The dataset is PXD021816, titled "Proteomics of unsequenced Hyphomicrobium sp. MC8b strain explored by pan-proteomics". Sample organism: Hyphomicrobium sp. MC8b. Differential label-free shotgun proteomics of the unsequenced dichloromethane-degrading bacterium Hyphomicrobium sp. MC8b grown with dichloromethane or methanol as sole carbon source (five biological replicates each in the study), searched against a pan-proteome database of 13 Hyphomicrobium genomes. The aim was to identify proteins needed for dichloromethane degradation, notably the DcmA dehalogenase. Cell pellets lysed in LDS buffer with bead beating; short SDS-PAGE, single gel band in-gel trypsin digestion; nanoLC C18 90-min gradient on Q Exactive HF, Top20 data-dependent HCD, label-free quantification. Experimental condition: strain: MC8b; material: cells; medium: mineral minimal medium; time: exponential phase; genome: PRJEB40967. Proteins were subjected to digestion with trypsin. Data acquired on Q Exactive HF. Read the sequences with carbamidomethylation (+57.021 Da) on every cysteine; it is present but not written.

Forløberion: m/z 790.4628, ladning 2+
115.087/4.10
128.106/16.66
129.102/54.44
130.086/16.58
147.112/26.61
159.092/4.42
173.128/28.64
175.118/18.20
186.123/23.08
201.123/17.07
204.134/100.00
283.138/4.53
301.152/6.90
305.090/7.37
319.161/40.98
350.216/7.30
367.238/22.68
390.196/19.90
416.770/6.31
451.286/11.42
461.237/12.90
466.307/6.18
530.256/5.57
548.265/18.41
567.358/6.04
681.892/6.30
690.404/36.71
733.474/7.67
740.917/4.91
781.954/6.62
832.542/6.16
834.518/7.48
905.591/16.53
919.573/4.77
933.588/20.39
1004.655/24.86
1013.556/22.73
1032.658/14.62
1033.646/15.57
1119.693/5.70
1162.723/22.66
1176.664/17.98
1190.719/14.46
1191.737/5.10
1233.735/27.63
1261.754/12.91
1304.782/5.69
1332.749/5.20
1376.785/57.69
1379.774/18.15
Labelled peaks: 147.112 (y1), 204.134 (y2), 319.161 (y3), 390.196 (y4), 461.237 (y5), 548.265 (y6), 1013.556 (y11), 1379.774 (y14), 690.404 (y14^2), 740.917 (y15^2), 201.123 (b2), 567.358 (b5), 834.518 (b8), 933.588 (b9), 1032.658 (b10), 1119.693 (b11), 1190.719 (b12), 1261.754 (b13), 1376.785 (b14), 129.102 (y1-H2O), 130.086 (y1-NH3), 186.123 (y2-H2O), 301.152 (y3-H2O), 530.256 (y6-H2O), 681.892 (y14-NH3^2), 173.128 (a2), 905.591 (a9), 1004.655 (a10), 1162.723 (a12), 781.954 (p-NH3^2)
ID: VTPLRPGLVVSAADGK (0.99)
Calculated mass: 1578.9093 Da
Precursor mass error: +1.1 ppm
Protein: Phosphatidylserine decarboxylase proenzyme (psd, A0A1I7NQ19)
Location: 64-79